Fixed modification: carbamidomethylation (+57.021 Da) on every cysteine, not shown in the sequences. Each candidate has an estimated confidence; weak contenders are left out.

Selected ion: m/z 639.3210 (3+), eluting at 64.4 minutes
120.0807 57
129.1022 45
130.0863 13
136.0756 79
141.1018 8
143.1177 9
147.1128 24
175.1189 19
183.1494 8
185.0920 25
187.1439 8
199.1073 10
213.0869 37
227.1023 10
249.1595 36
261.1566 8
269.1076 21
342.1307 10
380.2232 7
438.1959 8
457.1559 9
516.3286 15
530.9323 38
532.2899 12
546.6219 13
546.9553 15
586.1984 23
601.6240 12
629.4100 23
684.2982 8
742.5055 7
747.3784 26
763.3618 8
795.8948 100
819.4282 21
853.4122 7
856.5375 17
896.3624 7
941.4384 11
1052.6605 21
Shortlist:
1) IPDPPQDLVEKYDQMK [high]
Elemental formula: C85H134N20O28S; Precursor error: +0.8 ppm; Cleavages seen: 7 of 15; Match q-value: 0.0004; Taxon: Dicentrarchus labrax; Cleavage: one end was not made by the enzyme
Assignments: 147.1128: y1, 684.2982: y5, 941.4384: y7, 795.8948: y13(2+), 530.9323: y13(3+), 853.4122: y14(2+), 601.6240: y15(3+), 763.3618: b7, 129.1022: y1-H2O, 130.0863: y1-NH3, 183.1494: a2, 438.1959: internal DPPQ, 136.0756: imm(Y)

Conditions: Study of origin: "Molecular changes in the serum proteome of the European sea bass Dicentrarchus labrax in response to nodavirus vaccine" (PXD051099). Taxonomy: Dicentrarchus labrax. Conditions of this sample: material: blood serum. The protease used was trypsin. The instrument was Orbitrap Exploris 480.